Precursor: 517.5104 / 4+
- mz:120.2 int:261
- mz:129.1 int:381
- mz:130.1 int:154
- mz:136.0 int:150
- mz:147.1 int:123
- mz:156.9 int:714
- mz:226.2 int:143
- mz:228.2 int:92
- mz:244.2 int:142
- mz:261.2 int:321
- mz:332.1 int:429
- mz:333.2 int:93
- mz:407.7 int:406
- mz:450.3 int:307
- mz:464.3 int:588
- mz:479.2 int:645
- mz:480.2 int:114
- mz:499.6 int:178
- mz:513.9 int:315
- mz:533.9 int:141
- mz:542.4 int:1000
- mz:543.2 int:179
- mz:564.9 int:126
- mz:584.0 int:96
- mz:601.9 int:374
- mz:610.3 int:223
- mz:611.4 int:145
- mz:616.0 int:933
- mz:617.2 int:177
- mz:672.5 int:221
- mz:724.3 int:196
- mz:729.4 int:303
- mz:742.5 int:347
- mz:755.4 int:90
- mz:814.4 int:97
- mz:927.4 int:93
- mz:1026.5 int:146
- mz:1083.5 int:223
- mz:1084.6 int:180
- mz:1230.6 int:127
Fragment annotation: {"Imm-F": 120.2, "y1-H2O": 129.1, "Imm-Y": 136.0, "y1": 147.1, "y2-NH3": 244.2, "y2": 261.2, "y3": 332.1, "b6²⁺": 407.7, "b7²⁺": 464.3, "y4": 479.2, "y4 isotope": 480.2, "b8²⁺": 513.9, "b9²⁺": 542.4, "y5": 610.3, "b10²⁺": 616.0, "b11²⁺": 672.5, "y6": 724.3, "b12²⁺": 729.4, "b6": 814.4, "b7": 927.4, "b8": 1026.5, "b9": 1083.5, "b9 isotope": 1084.6, "b10": 1230.6}
Assignment: YQHNRDLVGFLNMFANK
Conf.: very strong, 99%
Other contenders: none in contention
Molecular formula: C93H139N27O25S | Intensity explained: 69% | Cleavages seen: 11 of 16 | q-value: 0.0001 | Organism: Mus musculus | Measured neutral mass: 2066.012 Da | Stretches of unproven order: Y1-D6

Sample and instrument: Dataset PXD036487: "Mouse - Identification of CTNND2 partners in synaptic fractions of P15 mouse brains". The specimen is from Mus musculus. Conditions of this sample: strain: Swiss; material: brain synaptic membrane fraction; time: postnatal day 15. The proteins underwent trypsin digestion. Which instrument and fragmentation? Orbitrap Fusion and HCD. Low-resolution MS/MS; allow 0.5 m/z on fragment masses.